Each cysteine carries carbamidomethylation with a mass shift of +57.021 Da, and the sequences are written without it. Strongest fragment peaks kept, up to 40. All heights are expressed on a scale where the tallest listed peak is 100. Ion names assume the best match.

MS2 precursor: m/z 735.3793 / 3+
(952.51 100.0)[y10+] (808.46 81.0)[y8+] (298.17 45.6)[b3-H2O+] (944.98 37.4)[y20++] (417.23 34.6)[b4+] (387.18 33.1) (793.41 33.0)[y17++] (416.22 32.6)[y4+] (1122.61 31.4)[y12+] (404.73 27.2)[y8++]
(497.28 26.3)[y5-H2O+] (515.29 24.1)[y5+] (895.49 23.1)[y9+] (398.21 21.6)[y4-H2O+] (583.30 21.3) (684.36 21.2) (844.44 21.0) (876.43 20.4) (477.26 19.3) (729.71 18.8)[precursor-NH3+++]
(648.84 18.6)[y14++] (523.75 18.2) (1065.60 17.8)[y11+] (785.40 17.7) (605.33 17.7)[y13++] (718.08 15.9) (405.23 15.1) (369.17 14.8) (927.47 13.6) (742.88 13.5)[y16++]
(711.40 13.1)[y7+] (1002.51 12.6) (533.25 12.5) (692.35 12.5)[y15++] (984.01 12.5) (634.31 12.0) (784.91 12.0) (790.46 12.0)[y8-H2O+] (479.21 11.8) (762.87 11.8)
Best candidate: TTITTTTTSSSGLGSPT[Dehydrated]IVGSPR
Match probability: 65%
Other contenders: TTITTTTTSSSGLGSPTIVGS[Dehydrated]PR, 20%; other, 15%
The peaks do not settle the modification site.

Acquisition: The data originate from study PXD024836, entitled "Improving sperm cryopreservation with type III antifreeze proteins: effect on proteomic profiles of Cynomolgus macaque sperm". The sample: organism: Macaca fascicularis; material: sperm. Enzyme used for proteolysis: trypsin. Note that the instrument was timsTOF Pro.